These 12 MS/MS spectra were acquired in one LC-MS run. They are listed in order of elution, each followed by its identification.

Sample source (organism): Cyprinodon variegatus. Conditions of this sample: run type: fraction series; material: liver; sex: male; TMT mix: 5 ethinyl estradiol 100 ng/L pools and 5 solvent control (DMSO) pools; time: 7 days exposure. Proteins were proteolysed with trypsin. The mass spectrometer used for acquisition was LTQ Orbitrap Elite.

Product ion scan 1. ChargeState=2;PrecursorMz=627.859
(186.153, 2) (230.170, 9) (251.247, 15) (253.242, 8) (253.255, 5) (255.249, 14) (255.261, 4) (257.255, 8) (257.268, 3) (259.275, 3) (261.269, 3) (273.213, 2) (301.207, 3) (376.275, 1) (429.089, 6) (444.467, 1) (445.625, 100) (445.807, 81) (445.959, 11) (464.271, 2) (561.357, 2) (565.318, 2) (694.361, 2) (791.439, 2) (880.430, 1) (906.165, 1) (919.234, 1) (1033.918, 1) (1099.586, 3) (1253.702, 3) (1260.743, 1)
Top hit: [+229.1629]-AYTEANK[+229.1629], 0.90
Bonds covered: 5 of 6
Ions assigned: 230.170 (tag ion), 273.213 (a1), 301.207 (b1), 376.275 (y1), 464.271 (b2), 561.357 (y3), 565.318 (b3), 694.361 (b4), 791.439 (y5)

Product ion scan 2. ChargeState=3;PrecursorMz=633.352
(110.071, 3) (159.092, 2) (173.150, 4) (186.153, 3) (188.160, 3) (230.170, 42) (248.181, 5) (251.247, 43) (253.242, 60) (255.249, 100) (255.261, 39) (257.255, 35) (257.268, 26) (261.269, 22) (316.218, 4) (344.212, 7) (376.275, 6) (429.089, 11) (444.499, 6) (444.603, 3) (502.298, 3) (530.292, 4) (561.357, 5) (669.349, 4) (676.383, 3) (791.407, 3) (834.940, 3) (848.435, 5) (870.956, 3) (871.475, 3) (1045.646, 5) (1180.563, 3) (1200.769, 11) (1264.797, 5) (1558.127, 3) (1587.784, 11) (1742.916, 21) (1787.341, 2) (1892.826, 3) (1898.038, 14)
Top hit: [+229.1629]-NWYK[+229.1629]GDDANK[+229.1629], 0.90
Bonds covered: 7 of 9 | Protein: Solute carrier family 25 member 1 (A0A3Q2DTK1) | Protein positions: 213-222
Ions assigned: 159.092 (imm(W)), 230.170 (tag ion), 316.218 (a1), 344.212 (b1), 376.275 (y1), 502.298 (a2), 530.292 (b2), 561.357 (y3), 669.349 (b7²⁺), 676.383 (y4), 791.407 (y5), 848.435 (y6), 1898.038 (precursor)

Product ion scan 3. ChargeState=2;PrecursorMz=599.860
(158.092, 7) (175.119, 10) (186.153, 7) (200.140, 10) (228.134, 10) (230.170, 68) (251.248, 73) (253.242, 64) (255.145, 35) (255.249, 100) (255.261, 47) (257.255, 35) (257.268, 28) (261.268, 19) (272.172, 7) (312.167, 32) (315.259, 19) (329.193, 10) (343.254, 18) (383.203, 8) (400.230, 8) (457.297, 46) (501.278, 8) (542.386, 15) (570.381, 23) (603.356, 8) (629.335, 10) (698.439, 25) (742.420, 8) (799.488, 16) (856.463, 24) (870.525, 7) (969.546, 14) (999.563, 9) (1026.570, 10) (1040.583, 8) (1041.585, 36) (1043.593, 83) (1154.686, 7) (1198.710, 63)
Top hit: [+229.1629]-LNIQTAGPR, 0.99
Bonds covered: 8 of 8 | Protein: Catalase (A0A3Q2EEA2) | Protein positions: 39-47
Ions assigned: 158.092 (y1-NH3), 175.119 (y1), 230.170 (tag ion), 255.145 (y2-NH3), 272.172 (y2), 312.167 (y3-NH3), 315.259 (a1), 329.193 (y3), 343.254 (b1), 383.203 (y4-NH3), 400.230 (y4), 457.297 (b2), 501.278 (y5), 542.386 (a3), 570.381 (b3), 629.335 (y6), 698.439 (b4), 742.420 (y7), 799.488 (b5), 856.463 (y8), 870.525 (b6), 1198.710 (precursor)

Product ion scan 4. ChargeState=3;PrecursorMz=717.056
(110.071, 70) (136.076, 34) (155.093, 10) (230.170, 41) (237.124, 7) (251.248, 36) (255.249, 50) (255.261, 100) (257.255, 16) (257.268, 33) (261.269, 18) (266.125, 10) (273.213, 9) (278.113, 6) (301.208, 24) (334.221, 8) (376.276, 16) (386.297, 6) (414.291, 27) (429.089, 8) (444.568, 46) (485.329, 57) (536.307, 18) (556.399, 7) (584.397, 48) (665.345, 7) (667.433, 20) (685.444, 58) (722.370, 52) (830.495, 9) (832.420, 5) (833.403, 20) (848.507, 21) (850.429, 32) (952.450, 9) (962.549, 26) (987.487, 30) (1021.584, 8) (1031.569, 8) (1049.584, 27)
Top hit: [+229.1629]-AIAVTYNSLHQGEC[+57.0215]K[+229.1629], 0.99
Bonds covered: 14 of 14 | Protein: protein-glutamine gamma-glutamyltransferase (A0A3Q2CZ39) | Protein positions: 506-520
Ions assigned: 110.071 (imm(H)), 136.076 (imm(Y)), 230.170 (tag ion), 266.125 (int. HQ), 273.213 (a1), 278.113 (int. YN), 301.208 (b1), 376.276 (y1), 386.297 (a2), 414.291 (b2), 485.329 (b3), 536.307 (y2), 556.399 (a4), 584.397 (b4), 665.345 (y3), 667.433 (b5-H2O), 685.444 (b5), 722.370 (y4), 830.495 (b6-H2O), 832.420 (y5-H2O), 833.403 (y5-NH3), 848.507 (b6), 850.429 (y5), 962.549 (b7), 987.487 (y6), 1021.584 (a8), 1031.569 (b8-H2O), 1049.584 (b8)

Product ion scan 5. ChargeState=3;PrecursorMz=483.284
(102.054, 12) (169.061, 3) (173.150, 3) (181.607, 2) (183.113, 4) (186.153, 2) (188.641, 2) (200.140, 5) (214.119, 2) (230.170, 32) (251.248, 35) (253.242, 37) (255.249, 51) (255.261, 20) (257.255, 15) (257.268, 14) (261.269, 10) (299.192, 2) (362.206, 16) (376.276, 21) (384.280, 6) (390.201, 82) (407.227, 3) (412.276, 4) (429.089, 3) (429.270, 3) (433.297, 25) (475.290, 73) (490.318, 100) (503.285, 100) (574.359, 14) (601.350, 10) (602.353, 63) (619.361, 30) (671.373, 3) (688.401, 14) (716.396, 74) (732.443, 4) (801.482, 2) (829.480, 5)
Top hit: [+229.1629]-C[+57.0215]IVNLEGGK[+229.1629], 0.99
Bonds covered: 8 of 8 | Protein: Fatty acid-binding protein, liver-type (A0A3Q2GN34) | Protein positions: 81-89
Ions assigned: 102.054 (imm(E)), 188.641 (y1²⁺), 214.119 (int. VN), 230.170 (tag ion), 362.206 (a1), 376.276 (y1), 390.201 (b1), 433.297 (y2), 475.290 (a2), 490.318 (y3), 503.285 (b2), 574.359 (a3), 601.350 (y4-H2O), 602.353 (b3), 619.361 (y4), 688.401 (a4), 716.396 (b4), 732.443 (y5), 801.482 (a5), 829.480 (b5)

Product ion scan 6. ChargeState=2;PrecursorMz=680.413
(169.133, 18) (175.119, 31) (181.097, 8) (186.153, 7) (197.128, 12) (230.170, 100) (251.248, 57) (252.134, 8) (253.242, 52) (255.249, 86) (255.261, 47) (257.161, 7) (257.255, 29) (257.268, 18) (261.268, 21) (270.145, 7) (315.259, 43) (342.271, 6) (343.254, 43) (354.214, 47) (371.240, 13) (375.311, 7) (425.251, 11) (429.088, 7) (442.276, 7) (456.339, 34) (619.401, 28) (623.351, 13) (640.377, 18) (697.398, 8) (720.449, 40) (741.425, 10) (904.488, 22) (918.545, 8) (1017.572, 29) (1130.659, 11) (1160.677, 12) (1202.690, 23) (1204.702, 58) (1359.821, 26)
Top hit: [+229.1629]-IIYTPTAPVR, 0.99
Bonds covered: 7 of 9 | Protein: 2-iminobutanoate/2-iminopropanoate deaminase (A0A3Q2DJZ4) | Protein positions: 8-17
Ions assigned: 175.119 (y1), 230.170 (tag ion), 252.134 (int. PTA-H2O), 257.161 (y2-NH3), 270.145 (int. PTA), 315.259 (a1), 343.254 (b1), 354.214 (y3-NH3), 371.240 (y3), 425.251 (y4-NH3), 442.276 (y4), 456.339 (b2), 619.401 (b3), 623.351 (y6-NH3), 640.377 (y6), 720.449 (b4), 741.425 (y7), 904.488 (y8), 918.545 (b6), 1017.572 (y9), 1359.821 (precursor)

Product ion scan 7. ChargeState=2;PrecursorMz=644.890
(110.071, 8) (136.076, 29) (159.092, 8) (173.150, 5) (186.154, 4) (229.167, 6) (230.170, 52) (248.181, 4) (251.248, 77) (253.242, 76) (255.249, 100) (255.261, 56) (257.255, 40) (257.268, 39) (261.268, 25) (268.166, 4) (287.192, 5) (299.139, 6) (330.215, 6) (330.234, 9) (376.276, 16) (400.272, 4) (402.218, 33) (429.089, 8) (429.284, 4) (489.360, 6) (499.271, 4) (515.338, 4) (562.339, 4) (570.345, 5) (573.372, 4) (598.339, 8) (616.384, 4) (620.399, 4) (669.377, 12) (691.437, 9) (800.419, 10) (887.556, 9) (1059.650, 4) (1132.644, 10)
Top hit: [+229.1629]-GDPVAMLK[+229.1629], 0.99
Bonds covered: 7 of 7
Ions assigned: 230.170 (tag ion), 287.192 (b1), 376.276 (y1), 402.218 (b2), 489.360 (y2), 499.271 (b3), 570.345 (a4), 598.339 (b4), 620.399 (y3), 669.377 (b5), 691.437 (y4), 800.419 (b6), 887.556 (y6)

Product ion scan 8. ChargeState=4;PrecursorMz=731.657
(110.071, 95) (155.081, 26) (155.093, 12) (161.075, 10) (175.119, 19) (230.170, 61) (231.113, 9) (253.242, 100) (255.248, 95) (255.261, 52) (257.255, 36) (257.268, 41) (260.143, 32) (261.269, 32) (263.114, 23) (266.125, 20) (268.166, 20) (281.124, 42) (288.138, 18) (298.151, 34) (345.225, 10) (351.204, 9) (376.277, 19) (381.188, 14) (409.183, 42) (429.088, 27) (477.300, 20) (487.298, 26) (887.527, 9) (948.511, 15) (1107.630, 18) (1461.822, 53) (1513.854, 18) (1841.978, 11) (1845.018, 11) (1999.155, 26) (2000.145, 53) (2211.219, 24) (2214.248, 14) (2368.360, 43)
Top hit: [+42.0106]-THQFPGLTPEQK[+229.1629]K[+229.1629]ELSDIAQR, 0.90
Bonds covered: 8 of 20
Ions assigned: 110.071 (imm(H)), 175.119 (y1), 230.170 (tag ion), 263.114 (b2-H2O), 268.166 (int. PGL), 281.124 (b2), 381.188 (a3), 409.183 (b3), 487.298 (y4), 887.527 (y11²⁺), 1107.630 (y15²⁺), 2000.145 (y13), 2368.360 (y17)

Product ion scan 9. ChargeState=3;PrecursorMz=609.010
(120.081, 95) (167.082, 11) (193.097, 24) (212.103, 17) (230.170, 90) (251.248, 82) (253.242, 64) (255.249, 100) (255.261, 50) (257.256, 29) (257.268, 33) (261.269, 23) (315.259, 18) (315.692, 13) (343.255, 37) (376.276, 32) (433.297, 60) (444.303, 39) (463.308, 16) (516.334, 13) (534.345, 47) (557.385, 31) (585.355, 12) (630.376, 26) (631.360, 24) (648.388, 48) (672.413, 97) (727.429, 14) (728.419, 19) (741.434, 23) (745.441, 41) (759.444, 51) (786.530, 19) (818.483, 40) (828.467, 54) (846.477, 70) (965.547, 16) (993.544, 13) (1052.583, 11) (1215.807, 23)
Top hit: [+229.1629]-LTLDSSFSPNTGK[+229.1629], 0.99
Bonds covered: 12 of 12 | Protein: Non-selective voltage-gated ion channel VDAC1 (A0A3Q2CZ33) | Protein positions: 97-109
Ions assigned: 120.081 (imm(F)), 212.103 (int. PN), 230.170 (tag ion), 315.259 (a1), 315.692 (y4-H2O²⁺), 343.255 (b1), 376.276 (y1), 433.297 (y2), 444.303 (b2), 516.334 (y3-H2O), 534.345 (y3), 557.385 (b3), 630.376 (y4-H2O), 631.360 (y4-NH3), 648.388 (y4), 672.413 (b4), 727.429 (y5-H2O), 728.419 (y5-NH3), 741.434 (b5-H2O), 745.441 (y5), 759.444 (b5), 818.483 (a6), 828.467 (b6-H2O), 846.477 (b6), 965.547 (a7), 993.544 (b7)

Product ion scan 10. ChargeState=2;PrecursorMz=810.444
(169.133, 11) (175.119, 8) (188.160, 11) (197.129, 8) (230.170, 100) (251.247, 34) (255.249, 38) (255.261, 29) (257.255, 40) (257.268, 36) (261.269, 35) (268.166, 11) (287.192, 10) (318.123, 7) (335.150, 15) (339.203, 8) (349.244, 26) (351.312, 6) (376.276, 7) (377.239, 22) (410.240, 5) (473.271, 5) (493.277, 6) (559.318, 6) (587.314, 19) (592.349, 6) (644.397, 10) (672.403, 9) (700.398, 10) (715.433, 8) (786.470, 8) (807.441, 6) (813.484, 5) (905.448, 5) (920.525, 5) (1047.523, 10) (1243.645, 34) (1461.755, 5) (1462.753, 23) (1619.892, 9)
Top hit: [+229.1629]-FPVAAATVAVEC[+57.0215]R, 0.99
Bonds covered: 7 of 12
Ions assigned: 175.119 (y1), 230.170 (tag ion), 268.166 (int. PVA), 318.123 (y2-NH3), 335.150 (y2), 339.203 (int. PVAA), 349.244 (a1), 377.239 (b1), 410.240 (int. PVAAA), 644.397 (b4), 715.433 (b5), 786.470 (b6), 905.448 (y8), 1047.523 (y10), 1243.645 (y12)
Probable co-eluting peptide: [+229.1629]-GWNILTNSEK[+229.1629] (2+), giving 376.276 (y1), 473.271 (b2), 587.314 (b3), 592.349 (y3), 700.398 (b4), 807.441 (y5), 813.484 (b5), 920.525 (y6)

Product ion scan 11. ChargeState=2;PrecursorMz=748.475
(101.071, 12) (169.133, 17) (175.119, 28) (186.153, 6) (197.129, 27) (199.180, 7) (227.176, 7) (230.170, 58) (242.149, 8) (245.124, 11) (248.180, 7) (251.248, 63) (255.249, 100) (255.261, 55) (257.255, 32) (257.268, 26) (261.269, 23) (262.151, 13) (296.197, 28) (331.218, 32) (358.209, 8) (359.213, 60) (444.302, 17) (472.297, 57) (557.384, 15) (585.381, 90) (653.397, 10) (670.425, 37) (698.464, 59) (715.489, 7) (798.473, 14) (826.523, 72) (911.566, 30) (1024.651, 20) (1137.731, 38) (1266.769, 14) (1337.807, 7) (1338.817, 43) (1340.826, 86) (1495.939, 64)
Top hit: [+229.1629]-ELLLQPVVISR, 0.99
Bonds covered: 7 of 10
Ions assigned: 101.071 (imm(Q)), 169.133 (int. PV-CO), 175.119 (y1), 197.129 (int. PV), 199.180 (int. LL-CO), 227.176 (int. LL), 230.170 (tag ion), 242.149 (int. LQ), 245.124 (y2-NH3), 262.151 (y2), 296.197 (int. PVV), 331.218 (a1), 358.209 (y3-NH3), 359.213 (b1), 444.302 (a2), 472.297 (b2), 557.384 (a3), 585.381 (b3), 653.397 (y6-NH3), 670.425 (y6), 698.464 (b4), 826.523 (b5), 911.566 (y8), 1024.651 (y9), 1137.731 (y10), 1495.939 (precursor)

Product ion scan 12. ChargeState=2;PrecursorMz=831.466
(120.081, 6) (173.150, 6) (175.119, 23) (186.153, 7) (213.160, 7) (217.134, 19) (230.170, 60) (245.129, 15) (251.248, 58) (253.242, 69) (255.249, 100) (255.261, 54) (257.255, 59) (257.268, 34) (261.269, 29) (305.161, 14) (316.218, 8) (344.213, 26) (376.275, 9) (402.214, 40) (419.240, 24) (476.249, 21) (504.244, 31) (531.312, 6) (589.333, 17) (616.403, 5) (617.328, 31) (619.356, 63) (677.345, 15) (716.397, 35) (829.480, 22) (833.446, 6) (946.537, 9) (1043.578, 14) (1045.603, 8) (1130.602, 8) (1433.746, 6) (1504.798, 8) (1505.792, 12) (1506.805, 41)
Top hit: [+229.1629]-NC[+57.0215]IVLVDSLPFR, 0.99
Bonds covered: 9 of 11 | Protein: 40S ribosomal protein S8 (A0A3Q2EBP2) | Protein positions: 129-140
Ions assigned: 120.081 (imm(F)), 175.119 (y1), 230.170 (tag ion), 305.161 (y2-NH3), 316.218 (a1), 344.213 (b1), 402.214 (y3-NH3), 419.240 (y3), 476.249 (a2), 504.244 (b2), 589.333 (a3), 617.328 (b3), 619.356 (y5), 716.397 (b4), 829.480 (b5), 833.446 (y7), 946.537 (y8), 1043.578 (b7), 1045.603 (y9), 1130.602 (b8)